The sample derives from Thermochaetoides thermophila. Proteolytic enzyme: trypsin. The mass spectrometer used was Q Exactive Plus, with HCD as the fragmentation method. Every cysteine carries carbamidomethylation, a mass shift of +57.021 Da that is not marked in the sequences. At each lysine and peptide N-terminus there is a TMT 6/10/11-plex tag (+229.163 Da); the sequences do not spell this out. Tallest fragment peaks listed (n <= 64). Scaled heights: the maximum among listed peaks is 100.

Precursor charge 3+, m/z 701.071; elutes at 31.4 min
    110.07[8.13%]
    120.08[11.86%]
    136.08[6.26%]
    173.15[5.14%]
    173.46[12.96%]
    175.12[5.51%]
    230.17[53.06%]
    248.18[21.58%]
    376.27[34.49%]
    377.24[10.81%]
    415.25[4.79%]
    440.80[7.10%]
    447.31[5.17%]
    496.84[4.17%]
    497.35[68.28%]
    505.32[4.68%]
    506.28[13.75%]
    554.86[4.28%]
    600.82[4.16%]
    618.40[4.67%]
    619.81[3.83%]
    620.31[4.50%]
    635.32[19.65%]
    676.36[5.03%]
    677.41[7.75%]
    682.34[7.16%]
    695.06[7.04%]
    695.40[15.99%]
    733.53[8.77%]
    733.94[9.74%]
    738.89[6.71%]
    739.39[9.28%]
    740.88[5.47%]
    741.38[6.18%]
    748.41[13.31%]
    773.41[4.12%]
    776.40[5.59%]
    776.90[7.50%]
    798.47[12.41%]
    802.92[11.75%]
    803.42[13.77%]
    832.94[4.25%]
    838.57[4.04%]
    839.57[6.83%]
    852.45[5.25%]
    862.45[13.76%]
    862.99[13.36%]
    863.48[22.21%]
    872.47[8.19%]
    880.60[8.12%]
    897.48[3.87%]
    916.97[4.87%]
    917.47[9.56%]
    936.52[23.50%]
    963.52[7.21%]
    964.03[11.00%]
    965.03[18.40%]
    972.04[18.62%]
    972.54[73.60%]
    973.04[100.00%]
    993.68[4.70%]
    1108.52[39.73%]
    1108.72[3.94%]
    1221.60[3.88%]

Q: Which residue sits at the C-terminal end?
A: The residue is lysine (K).

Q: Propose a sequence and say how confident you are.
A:
  FEELNMDLFKK	99%

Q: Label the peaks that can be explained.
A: immonium F at 120.08, tag ion at 230.17, y1 at 376.27, b1 at 377.24, y3++ at 440.80, y4++ at 497.35, b2 at 506.28, y5++ at 554.86, b3 at 635.32, precursor-H2O+++ at 695.06, precursor-NH3+++ at 695.40, y2 at 733.53, y8++ at 733.94, b4 at 748.41, y9++ at 798.47, b5 at 862.45, y10++ at 862.99, y3 at 880.60, y4 at 993.68, b7 at 1108.52, y5 at 1108.72, b8 at 1221.60

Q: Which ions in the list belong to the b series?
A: b1, b2, b3, b4, b5, b7 and b8.

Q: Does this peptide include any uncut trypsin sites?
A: 1, after K10.